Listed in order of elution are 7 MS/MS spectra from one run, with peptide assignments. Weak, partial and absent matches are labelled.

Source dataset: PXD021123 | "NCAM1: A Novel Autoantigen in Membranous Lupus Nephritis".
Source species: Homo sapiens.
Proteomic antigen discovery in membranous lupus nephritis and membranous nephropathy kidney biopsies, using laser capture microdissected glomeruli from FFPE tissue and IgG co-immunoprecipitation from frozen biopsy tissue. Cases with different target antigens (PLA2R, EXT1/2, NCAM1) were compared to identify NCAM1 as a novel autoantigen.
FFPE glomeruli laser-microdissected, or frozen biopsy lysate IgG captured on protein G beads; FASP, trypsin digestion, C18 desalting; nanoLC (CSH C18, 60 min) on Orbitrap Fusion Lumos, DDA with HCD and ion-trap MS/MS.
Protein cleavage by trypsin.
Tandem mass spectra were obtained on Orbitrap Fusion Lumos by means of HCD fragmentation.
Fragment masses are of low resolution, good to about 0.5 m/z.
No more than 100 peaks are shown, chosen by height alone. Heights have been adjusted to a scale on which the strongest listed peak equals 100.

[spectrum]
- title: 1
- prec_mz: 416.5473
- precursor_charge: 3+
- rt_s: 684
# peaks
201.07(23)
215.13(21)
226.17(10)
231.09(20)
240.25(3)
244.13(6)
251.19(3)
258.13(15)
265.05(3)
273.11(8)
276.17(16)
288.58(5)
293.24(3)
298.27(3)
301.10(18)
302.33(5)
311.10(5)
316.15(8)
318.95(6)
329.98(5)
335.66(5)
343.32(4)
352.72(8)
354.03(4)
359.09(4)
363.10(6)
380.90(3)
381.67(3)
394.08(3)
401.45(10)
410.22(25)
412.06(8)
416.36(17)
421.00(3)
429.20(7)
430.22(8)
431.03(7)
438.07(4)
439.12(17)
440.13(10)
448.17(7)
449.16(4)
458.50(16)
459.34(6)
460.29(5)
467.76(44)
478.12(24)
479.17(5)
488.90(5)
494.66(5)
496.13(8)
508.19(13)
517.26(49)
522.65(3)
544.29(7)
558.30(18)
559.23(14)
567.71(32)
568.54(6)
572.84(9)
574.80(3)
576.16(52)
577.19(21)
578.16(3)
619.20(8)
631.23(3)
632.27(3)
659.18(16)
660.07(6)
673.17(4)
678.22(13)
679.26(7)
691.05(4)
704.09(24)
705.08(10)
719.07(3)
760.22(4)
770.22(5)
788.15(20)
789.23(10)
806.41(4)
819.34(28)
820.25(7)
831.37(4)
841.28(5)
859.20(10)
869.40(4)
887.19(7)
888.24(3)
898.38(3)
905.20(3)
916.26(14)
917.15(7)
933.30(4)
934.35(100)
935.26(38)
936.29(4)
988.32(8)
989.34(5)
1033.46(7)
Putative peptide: ITVDDKHYQ[+0.9840]K, high
Identified fragments: y2 +Q[+0.9840]K at 276.17, y3 +Y at 439.12, y4 +H at 576.16, y5++ +K at 352.72, y6 +D at 819.34, y6++ at 410.22, y7 +D at 934.35, y7++ at 467.76, y8 +V at 1033.46, y8++ at 517.26, y9++ +T at 567.71, b2 +IT at 215.13, b4 +VD at 429.20, b5 +D at 544.29, y2-H2O at 258.13, y4-H2O at 558.30, y8-H2O++ at 508.19, y4 iso1 at 577.19, y6 iso1 at 820.25, y7 iso1 at 935.26

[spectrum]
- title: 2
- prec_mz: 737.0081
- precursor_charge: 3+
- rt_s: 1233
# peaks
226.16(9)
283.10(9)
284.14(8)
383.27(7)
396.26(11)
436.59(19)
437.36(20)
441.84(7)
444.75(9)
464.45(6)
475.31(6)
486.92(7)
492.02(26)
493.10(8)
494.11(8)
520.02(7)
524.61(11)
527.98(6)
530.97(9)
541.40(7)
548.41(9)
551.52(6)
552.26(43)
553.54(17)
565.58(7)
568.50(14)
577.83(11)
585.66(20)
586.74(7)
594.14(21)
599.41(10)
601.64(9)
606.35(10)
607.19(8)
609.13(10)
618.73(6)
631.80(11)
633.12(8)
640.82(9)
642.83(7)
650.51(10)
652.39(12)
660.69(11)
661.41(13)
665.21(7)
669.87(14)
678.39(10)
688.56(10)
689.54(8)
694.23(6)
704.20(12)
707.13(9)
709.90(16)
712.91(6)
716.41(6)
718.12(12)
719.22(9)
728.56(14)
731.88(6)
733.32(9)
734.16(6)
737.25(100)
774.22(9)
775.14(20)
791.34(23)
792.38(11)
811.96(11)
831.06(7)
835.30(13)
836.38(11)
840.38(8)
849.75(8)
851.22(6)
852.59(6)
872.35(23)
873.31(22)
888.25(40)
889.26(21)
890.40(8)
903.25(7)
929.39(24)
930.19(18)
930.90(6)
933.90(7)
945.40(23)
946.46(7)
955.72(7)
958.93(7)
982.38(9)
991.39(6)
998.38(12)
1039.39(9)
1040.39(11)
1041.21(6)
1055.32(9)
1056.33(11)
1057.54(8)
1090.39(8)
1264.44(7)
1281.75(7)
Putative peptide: RGPP[+15.9949]GAP[+15.9949]GEMGPQGPP[+15.9949]GEP[+15.9949]GFR, low; RGPP[+15.9949]GAPGEM[+15.9949]GPQGPP[+15.9949]GEP[+15.9949]GFR, very low
The site of the modification is ambiguous.
Identified fragments under the best match: y6 at 678.39, y7 +P[+15.9949] at 791.34, y8 +P at 888.25, y9 +G at 945.40, y11++ +PQ at 585.66, y20++ at 998.38, b6 at 552.26, b7 +P[+15.9949] at 665.21, b10 +GEM at 982.38, b11 +G at 1039.39, b12++ +P at 568.50, b14++ +QG at 661.41, b15++ +P at 709.90, b14-H2O++ at 652.39, y7++ or a4 at 396.26, y7 iso1 at 792.38, y8 iso1 at 889.26, y9 iso1 at 946.46

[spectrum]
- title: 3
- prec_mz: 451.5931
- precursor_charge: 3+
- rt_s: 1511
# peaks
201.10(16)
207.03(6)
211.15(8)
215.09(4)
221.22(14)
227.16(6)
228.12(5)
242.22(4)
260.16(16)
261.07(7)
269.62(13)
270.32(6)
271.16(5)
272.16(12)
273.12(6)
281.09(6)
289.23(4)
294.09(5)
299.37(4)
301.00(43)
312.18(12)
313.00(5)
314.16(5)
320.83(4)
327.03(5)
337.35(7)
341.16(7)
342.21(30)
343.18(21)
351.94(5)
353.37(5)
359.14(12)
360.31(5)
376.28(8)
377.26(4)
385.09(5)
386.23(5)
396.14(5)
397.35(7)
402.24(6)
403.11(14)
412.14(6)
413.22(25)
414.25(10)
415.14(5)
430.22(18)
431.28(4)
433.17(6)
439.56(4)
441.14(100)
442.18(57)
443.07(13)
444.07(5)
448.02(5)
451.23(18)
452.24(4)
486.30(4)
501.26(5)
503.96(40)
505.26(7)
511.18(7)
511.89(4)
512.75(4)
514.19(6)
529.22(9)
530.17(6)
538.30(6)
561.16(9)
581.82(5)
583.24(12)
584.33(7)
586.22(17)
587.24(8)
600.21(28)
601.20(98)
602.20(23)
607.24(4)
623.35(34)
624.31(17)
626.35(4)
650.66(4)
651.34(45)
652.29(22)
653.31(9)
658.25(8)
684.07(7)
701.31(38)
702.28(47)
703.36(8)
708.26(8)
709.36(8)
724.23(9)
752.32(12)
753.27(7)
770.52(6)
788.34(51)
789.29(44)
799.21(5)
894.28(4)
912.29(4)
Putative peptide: RNAVPITPTLN[+0.9840]R, fairly high
Identified fragments: y3 +LN[+0.9840]R at 403.11, y5 +PT at 601.20, y5++ at 301.00, y6 +T at 702.28, b3 +RNA at 342.21, b4 +V at 441.14, b4++ at 221.22, b5 +P at 538.30, b5++ at 269.62, b6 +I at 651.34, b7 +T at 752.32, y5-H2O at 583.24, y5 iso1 at 602.20, b6 iso1 at 652.29, y6 iso1 at 703.36, b7 iso1 at 753.27

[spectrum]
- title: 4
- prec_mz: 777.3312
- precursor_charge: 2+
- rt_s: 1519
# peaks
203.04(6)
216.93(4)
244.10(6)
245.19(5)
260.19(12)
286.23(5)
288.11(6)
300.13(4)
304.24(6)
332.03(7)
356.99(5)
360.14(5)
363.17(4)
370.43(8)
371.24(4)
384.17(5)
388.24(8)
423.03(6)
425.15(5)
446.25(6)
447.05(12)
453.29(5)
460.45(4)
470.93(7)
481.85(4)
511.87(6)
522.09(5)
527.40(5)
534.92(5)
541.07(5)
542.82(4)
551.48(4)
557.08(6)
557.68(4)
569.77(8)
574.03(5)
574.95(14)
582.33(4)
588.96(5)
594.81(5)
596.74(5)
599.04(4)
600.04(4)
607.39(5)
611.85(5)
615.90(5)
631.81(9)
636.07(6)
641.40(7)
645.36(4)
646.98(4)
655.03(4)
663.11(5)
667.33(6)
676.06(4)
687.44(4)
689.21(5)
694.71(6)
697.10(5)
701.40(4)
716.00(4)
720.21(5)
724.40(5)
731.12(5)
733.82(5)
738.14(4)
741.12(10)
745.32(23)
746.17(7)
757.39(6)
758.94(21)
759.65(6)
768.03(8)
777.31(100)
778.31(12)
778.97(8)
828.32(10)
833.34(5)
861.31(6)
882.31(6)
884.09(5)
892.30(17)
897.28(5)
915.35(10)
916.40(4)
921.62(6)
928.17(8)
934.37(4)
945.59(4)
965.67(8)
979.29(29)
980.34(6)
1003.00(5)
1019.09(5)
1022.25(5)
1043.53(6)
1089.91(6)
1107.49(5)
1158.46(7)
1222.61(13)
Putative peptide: SN[+0.9840]EDQSM[+15.9949]GNWQIK, high
Identified fragments: y2 +IK at 260.19, y3 +Q at 388.24, y6 +GNW at 745.32, y7 +M[+15.9949] at 892.30, y8 +S at 979.29, y9 +Q at 1107.49, y10 +D at 1222.61, y10++ at 611.85, b2 +SN[+0.9840] at 203.04, b3 +E at 332.03, b4 +D at 447.05, b5 +Q at 574.95, b5-H2O at 557.08, y6 iso1 at 746.17

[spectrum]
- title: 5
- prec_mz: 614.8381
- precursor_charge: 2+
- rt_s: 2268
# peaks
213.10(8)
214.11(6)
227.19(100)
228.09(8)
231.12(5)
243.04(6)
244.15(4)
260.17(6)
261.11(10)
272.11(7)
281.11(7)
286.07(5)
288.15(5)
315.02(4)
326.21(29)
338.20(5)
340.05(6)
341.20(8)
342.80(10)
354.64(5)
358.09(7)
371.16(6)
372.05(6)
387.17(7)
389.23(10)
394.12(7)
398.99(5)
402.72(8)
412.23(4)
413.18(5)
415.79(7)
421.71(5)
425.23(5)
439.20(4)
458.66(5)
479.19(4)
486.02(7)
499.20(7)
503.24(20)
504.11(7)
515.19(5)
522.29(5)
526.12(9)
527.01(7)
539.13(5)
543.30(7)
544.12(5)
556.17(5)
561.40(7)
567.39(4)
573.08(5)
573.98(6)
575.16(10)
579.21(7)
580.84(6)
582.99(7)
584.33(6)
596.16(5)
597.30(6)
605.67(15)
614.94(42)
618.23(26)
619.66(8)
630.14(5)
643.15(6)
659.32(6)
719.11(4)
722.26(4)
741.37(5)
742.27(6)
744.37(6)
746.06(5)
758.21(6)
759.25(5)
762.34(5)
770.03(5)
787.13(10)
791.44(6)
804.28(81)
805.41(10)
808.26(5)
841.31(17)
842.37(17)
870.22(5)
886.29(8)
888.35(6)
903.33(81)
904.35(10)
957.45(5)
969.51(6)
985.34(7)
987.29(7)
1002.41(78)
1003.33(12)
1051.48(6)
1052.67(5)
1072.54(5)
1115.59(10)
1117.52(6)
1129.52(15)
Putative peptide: LLVVWN[+0.9840]NQNK, medium; LLVVWNN[+0.9840]QNK, very low
The site of the modification is ambiguous.
Identified fragments under the best match: y2 +NK at 261.11, y3 +Q at 389.23, y4 +N at 503.24, y5 +N[+0.9840] at 618.23, y6 +W at 804.28, y6++ at 402.72, y7 +V at 903.33, y8 +V at 1002.41, y9 +L at 1115.59, b2 +LL at 227.19, b3 +V at 326.21, b4 +V at 425.23, y3-H2O at 371.16, y7-NH3 at 886.29, precursor-H2O++ at 605.67, y4 iso1 at 504.11, y6 iso1 at 805.41, y7 iso1 at 904.35, y8 iso1 at 1003.33

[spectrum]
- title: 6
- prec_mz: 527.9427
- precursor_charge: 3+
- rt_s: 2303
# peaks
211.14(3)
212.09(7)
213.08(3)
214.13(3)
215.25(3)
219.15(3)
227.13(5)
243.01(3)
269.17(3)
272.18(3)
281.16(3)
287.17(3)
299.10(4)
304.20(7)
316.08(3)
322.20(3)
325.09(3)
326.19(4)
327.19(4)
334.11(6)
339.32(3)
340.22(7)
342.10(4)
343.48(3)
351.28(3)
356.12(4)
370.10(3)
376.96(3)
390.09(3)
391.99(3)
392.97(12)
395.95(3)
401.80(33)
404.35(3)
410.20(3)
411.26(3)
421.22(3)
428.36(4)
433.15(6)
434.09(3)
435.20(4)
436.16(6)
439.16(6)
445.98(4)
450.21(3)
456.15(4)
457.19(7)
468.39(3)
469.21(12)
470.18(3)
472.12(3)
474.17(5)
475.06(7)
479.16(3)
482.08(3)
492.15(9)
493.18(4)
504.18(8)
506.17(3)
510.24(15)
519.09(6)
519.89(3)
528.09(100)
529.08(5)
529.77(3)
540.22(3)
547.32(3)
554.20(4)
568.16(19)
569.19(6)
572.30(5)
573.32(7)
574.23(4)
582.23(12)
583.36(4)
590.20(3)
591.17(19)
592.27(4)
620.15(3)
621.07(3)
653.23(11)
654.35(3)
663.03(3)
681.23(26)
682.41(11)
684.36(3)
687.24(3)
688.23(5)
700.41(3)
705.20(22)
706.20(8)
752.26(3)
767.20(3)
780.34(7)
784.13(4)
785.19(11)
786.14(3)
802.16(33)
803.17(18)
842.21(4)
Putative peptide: VPQ[+0.9840]LEIVPNSAEER, fairly high
Identified fragments: y3 +EER at 433.15, y4 +A at 504.18, y5 +S at 591.17, y6 +N at 705.20, y7 +P at 802.16, y7++ at 401.80, y10++ +EIV at 572.30, b5 at 568.16, b6 +I at 681.23, b7 +V at 780.34, y6-H2O at 687.24, y6-NH3 at 688.23, b5 iso1 at 569.19, y5 iso1 at 592.27, b6 iso1 at 682.41, y6 iso1 at 706.20, y7 iso1 at 803.17

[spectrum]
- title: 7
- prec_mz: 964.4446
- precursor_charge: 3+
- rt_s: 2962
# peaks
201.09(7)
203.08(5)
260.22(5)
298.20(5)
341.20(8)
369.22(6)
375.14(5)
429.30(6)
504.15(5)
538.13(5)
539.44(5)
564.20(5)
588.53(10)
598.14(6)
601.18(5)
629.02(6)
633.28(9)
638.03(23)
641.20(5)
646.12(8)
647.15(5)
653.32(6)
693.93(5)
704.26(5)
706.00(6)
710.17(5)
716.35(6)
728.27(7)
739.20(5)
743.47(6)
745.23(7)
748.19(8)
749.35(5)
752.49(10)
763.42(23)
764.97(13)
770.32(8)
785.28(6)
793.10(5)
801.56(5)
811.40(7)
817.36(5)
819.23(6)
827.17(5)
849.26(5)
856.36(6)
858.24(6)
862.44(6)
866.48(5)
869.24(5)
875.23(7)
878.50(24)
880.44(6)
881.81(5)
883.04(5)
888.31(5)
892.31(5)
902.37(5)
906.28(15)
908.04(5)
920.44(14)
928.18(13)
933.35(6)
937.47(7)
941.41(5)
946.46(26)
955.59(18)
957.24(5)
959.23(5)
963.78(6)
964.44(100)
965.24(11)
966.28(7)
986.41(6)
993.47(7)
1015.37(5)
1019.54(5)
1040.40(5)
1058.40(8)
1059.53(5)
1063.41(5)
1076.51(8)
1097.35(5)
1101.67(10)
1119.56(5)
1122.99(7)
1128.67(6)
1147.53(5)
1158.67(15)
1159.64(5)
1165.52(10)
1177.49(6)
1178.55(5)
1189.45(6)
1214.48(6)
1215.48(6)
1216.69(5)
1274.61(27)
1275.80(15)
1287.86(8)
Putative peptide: EESSSGSSHAVMDISLPTGISAN[+0.9840]EEDLK, high
Identified fragments: y2 +LK at 260.22, y3 +D at 375.14, y4 +E at 504.15, y5 +E at 633.28, y6 +N[+0.9840] at 748.19, y7 +A at 819.23, y8 +S at 906.28, y9 +I at 1019.54, y10 +G at 1076.51, y11 +T at 1177.49, y12 +P at 1274.61, y12++ at 638.03, y26+++ at 878.50, b9 at 888.31, b11 +AV at 1058.40, b12 +M at 1189.45, b11-H2O at 1040.40, y11 iso1 at 1178.55, y12 iso1 at 1275.80